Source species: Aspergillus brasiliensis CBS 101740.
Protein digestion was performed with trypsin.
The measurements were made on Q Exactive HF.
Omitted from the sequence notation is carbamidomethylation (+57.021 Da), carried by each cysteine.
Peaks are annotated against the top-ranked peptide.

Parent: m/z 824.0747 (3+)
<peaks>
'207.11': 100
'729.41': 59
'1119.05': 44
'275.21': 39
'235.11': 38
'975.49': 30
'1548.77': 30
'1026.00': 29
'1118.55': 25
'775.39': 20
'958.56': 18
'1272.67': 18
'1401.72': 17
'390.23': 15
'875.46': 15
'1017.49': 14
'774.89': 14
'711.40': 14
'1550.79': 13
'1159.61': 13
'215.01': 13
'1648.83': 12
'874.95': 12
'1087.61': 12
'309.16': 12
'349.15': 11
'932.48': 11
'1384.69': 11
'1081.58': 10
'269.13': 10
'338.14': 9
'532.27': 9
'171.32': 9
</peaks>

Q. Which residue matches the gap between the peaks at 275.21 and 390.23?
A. Taking the difference yields 115.02, in agreement with aspartate (D), residue mass 115.03.

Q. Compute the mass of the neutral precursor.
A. By the relation M = (m/z − 1.00728) × 3, M is 2469.202 Da.

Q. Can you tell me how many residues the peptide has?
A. Peptide length = 22 residues.

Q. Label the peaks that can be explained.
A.
275.21,y2
390.23,y3
729.41,y6
958.56,y8
1087.61,y9
1272.67,y11
1401.72,y12
1548.77,y13
774.89,y13^2+
874.95,y15^2+
975.49,y17^2+
1026.00,y18^2+
1118.55,y20^2+
235.11,b2
711.40,y6-H2O
1384.69,y12-NH3
1017.49,y18-NH3^2+
207.11,a2
349.15,internal YGQ
775.39,y13^2+ 13C
1119.05,y20^2+ 13C

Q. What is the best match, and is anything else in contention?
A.
1) AYGQTSNTVFENAETKPLEDKK (99%)

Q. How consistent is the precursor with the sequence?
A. By calculation the m/z is 824.0747, which means an error of 0.0 ppm.